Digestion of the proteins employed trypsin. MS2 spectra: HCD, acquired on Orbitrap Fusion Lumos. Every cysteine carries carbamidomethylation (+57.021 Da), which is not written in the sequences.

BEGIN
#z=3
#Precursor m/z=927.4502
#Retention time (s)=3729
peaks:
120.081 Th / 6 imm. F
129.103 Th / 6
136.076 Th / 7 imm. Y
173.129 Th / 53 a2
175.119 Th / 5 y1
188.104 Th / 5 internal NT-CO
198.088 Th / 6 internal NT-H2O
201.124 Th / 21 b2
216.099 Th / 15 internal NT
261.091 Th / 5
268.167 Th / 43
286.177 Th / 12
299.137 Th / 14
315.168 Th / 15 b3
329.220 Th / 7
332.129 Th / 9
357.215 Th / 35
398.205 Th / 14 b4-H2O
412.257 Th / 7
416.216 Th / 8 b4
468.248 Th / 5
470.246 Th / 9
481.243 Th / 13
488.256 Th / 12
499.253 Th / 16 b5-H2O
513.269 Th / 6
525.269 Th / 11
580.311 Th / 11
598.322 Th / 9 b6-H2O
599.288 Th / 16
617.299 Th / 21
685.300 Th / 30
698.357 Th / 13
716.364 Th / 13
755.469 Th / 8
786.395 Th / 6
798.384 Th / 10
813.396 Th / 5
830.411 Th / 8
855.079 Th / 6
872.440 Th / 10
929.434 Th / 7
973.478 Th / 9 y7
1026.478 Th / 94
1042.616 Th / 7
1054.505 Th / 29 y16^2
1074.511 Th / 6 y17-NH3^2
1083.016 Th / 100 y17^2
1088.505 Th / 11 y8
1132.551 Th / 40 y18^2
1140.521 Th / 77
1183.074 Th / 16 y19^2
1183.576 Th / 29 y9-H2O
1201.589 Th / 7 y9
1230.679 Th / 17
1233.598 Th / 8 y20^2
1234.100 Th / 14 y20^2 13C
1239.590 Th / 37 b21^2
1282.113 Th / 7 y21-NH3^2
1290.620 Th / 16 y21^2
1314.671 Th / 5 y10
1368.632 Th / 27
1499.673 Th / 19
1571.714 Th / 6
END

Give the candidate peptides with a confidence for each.
- TVNTTVGPEQEYFLIDKEYYSQR (very strong)
Looks chimeric with: ATLAMEVNPMICGSSFK, 2+, precursor 928.44. Ions: 286.177 b3, 357.215 b4, 468.248 y4, 488.256 b5, 525.269 y5, 617.299 b6, 685.300 y6, 716.364 b7, 798.384 y7, 830.411 b8, 1026.478 y9, 1140.521 y10, 1368.632 y12, 1499.673 y13